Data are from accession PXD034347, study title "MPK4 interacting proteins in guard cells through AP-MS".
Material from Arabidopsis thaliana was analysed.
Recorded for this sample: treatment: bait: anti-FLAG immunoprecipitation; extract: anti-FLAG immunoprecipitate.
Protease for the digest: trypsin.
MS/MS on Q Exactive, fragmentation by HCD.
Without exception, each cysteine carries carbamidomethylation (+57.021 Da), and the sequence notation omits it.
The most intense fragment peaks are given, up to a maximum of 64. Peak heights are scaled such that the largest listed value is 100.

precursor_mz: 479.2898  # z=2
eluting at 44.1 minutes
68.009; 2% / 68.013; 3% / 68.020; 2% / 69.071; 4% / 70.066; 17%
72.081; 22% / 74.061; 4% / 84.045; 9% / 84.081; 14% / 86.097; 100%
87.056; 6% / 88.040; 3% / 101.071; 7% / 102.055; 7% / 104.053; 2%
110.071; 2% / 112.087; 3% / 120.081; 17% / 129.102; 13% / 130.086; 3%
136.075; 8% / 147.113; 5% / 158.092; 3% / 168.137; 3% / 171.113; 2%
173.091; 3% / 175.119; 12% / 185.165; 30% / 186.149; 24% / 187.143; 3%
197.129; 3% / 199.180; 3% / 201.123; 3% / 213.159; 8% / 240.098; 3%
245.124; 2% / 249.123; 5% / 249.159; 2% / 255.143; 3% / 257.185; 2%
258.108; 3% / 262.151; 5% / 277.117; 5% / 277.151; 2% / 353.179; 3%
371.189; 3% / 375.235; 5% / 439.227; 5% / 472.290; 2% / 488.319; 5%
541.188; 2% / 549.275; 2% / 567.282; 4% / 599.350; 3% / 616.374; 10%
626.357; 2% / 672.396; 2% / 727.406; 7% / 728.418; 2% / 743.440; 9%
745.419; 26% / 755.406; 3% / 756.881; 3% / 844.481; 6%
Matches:
1) IVEQLLSR	50%
2) LVEQILSR	50%
These differ only by I and L, which have the same mass.
Measured neutral mass: 956.565 Da
Peak labels, taking the likeliest candidate:
* 175.119 = y1
* 262.151 = y2
* 375.235 = y3
* 488.319 = y4
* 616.374 = y5
* 745.419 = y6
* 844.481 = y7
* 213.159 = b2
* 158.092 = y1-NH3
* 245.124 = y2-NH3
* 599.350 = y5-NH3
* 727.406 = y6-H2O
* 185.165 = a2
* 201.123 = internal LS
* 240.098 = internal EQ-H2O
* 258.108 = internal EQ
* 353.179 = internal EQL-H2O
* 371.189 = internal EQL
* 72.081 = imm V
* 84.045 = imm E-H2O
* 86.097 = imm L/I
* 101.071 = imm Q
* 102.055 = imm E
* 112.087 = imm R-NH3